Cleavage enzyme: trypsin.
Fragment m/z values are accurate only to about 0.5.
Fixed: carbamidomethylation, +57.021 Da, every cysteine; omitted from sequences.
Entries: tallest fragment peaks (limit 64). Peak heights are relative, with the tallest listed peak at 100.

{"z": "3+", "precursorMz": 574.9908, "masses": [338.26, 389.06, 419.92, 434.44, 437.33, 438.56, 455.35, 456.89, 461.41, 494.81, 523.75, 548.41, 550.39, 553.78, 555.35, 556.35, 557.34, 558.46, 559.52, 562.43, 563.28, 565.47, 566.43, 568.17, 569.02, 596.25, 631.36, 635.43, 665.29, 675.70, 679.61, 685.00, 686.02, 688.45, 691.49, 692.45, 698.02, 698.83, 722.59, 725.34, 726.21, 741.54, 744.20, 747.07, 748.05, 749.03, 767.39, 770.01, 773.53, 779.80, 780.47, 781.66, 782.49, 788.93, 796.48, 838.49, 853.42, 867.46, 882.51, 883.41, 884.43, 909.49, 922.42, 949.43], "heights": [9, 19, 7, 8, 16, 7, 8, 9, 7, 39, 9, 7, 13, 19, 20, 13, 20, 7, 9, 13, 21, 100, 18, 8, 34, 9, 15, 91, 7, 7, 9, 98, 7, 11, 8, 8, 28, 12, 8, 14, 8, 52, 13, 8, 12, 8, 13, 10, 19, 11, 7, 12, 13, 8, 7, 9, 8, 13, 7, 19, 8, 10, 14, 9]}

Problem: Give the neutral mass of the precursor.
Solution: 1721.951 Da; that is (m/z − 1.00728) times 3.

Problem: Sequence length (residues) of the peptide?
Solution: The peptide has 15 residues.

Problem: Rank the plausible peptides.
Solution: QLIVCSLALEQIAHK
Conf.: secure

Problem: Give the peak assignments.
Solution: {"b3-NH3 or y3-NH3": 338.26, "y7^2": 419.92, "b8-H2O^2": 434.44, "y8^2": 455.35, "y13^3": 494.81, "y10^2 or b10-H2O^2": 555.35, "precursor-H2O^3": 569.02, "y5 or b5-H2O": 596.25, "y11^2": 635.43, "y12^2 or b12^2": 685.00, "y6": 725.34, "y6 M+1": 726.21, "y13^2": 741.54, "b7-H2O": 796.48, "y7": 838.49, "y8": 909.49}

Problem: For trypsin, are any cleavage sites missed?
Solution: No, none.